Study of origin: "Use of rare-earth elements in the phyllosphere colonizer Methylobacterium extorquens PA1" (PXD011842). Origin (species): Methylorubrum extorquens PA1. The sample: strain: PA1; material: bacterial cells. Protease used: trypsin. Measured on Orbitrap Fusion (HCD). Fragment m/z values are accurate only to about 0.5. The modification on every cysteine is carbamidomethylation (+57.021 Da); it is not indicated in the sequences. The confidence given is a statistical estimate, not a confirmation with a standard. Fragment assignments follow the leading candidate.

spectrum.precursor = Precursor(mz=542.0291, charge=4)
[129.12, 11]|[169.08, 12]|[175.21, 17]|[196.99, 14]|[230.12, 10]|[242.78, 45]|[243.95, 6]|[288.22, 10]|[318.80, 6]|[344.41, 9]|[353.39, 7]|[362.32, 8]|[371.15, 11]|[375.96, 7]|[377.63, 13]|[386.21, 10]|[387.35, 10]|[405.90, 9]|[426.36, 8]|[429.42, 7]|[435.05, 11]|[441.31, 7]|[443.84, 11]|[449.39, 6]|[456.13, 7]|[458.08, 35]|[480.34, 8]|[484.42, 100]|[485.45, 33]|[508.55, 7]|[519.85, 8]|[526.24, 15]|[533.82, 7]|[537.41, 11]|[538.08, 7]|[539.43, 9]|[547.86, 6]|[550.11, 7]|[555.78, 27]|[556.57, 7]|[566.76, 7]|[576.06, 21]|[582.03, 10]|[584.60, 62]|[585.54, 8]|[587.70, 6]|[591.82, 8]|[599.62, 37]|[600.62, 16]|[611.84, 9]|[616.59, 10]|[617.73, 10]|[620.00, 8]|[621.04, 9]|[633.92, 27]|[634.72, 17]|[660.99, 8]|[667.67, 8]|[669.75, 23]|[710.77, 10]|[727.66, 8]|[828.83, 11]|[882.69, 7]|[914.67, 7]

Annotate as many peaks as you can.
175.21 [y1], 242.78 [y4²⁺], 288.22 [y2], 371.15 [b9³⁺], 426.36 [b3], 458.08 [b7²⁺], 484.42 [y4], 485.45 [y4 iso1], 539.43 [b4], 584.60 [b10²⁺], 599.62 [y5], 600.62 [y5 iso1], 633.92 [b11²⁺], 669.75 [b12²⁺], 727.66 [y6], 828.83 [y7], 882.69 [y8-NH3], 914.67 [b7]

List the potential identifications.
KCHLNTCPVGVATQDPVLR (prob. 99%)

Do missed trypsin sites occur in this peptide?
1, namely after K1.

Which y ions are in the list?
y1, y2, y4, y5, y6 and y7.

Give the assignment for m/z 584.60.
At m/z 584.60: b10²⁺, corresponding to the first 10 residues (KCHLNTCPVG), charge 2+.